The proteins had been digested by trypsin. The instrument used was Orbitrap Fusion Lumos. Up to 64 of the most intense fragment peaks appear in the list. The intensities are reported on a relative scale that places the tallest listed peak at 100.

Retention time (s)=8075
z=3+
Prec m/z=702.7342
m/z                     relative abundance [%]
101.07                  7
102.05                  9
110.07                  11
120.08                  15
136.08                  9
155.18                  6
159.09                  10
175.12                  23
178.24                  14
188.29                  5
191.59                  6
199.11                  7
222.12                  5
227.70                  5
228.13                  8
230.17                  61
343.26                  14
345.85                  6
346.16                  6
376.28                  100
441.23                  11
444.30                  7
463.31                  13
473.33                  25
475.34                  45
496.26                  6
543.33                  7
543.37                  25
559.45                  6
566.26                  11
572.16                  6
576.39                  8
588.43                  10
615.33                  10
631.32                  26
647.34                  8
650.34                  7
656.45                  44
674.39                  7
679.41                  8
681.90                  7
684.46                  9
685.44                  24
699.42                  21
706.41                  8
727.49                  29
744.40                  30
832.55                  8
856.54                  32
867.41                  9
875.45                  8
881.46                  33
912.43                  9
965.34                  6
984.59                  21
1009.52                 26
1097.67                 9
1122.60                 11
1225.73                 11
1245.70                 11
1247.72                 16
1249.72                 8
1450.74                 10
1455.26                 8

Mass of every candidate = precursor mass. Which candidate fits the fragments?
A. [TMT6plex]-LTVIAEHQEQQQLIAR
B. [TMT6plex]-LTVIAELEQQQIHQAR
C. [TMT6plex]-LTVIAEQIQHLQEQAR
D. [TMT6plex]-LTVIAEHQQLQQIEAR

[TMT6plex]-LTVIAEQIQHLQEQAR, candidate C. Count the b and y ions that match: 8 for A, 8 for B, 18 for C and 11 for D.

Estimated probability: 0.99
Identified fragments:
- y1, 175.12
- y5, 631.32
- y6, 744.40
- y7, 881.46
- y7²⁺, 441.23
- y8, 1009.52
- y9, 1122.60
- y12, 1450.74
- b1, 343.26
- b2, 444.30
- b3, 543.37
- b4, 656.45
- b5, 727.49
- b6, 856.54
- b7, 984.59
- b8, 1097.67
- b9, 1225.73
- b10²⁺, 681.90
- y8-H2O²⁺, 496.26
- immonium Q, 101.07
- immonium E, 102.05
- immonium H, 110.07
- intact tag, 230.17